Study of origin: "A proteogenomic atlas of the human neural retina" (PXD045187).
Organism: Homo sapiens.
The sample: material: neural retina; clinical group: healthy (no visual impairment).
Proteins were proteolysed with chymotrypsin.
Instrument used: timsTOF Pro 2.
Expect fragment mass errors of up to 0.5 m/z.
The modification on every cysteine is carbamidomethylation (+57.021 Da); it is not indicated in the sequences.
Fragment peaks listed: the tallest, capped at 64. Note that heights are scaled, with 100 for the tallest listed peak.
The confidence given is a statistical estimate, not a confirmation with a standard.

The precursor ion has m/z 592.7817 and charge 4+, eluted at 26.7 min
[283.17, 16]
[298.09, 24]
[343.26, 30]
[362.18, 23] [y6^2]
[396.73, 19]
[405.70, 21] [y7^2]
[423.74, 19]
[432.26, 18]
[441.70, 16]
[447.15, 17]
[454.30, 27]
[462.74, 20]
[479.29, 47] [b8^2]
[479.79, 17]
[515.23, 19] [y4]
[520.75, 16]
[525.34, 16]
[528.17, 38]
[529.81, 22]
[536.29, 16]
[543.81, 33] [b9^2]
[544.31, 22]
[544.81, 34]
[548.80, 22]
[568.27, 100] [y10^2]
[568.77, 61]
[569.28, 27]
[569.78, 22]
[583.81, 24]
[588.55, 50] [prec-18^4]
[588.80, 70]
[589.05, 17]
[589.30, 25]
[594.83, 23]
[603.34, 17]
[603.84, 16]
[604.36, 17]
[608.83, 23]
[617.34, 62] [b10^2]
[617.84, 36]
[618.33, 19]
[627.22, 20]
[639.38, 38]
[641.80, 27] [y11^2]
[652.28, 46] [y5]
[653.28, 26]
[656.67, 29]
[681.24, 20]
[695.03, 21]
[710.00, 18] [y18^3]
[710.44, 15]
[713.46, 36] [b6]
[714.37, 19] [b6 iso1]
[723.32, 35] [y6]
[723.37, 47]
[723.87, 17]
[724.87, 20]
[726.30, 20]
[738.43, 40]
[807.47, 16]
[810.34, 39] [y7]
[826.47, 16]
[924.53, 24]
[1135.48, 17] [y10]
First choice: KLRFPAEDEFPDLSAHNNHM (near certain)
Modified residues: none
Molecular formula: C104H154N30O32S
Theoretical neutral mass: 2367.1066 Da
Precursor error: -3.8 ppm
Matched intensity: 34%
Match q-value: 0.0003
Source protein: Creatine kinase B-type (CKB, P12277)
Species: Homo sapiens